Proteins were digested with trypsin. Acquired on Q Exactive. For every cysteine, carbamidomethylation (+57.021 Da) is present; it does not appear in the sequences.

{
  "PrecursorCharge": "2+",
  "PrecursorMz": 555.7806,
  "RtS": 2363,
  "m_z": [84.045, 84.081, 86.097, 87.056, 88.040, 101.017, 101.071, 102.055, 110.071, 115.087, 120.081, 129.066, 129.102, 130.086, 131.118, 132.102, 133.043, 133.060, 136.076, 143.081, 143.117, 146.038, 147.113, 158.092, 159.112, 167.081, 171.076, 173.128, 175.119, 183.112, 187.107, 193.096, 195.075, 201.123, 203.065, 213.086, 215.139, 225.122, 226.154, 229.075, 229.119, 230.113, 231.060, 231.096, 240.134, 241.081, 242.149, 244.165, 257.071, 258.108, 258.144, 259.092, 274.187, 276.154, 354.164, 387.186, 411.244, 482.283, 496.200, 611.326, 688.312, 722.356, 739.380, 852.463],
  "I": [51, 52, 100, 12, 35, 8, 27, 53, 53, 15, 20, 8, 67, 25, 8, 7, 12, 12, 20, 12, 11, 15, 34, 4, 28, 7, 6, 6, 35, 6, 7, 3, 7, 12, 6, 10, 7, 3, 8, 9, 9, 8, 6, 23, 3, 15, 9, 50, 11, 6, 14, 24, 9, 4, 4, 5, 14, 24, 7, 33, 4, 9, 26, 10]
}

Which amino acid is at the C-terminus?
Arginine (R)

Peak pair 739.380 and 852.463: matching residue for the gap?
Gap: 113.083 | Match: leucine or isoleucine (L/I) | Residue mass: 113.084

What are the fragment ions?
84.05 immonium E-H2O | 86.10 immonium L/I | 101.07 immonium Q | 102.06 a1 | 110.07 immonium H | 158.09 y1-NH3 | 175.12 y1 | 231.10 a2 | 241.08 b2-H2O | 259.09 b2 | 274.19 y2 | 354.16 b3-H2O | 411.24 y3 | 482.28 y4 | 611.33 y5 | 722.36 y6-NH3 | 739.38 y6 | 852.46 y7

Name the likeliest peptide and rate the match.
EELQEAHVR, probability 99%

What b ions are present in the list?
b2.

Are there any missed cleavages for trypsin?
None present.

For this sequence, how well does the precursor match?
Theoretical m/z 555.7805; mass error +0.1 ppm.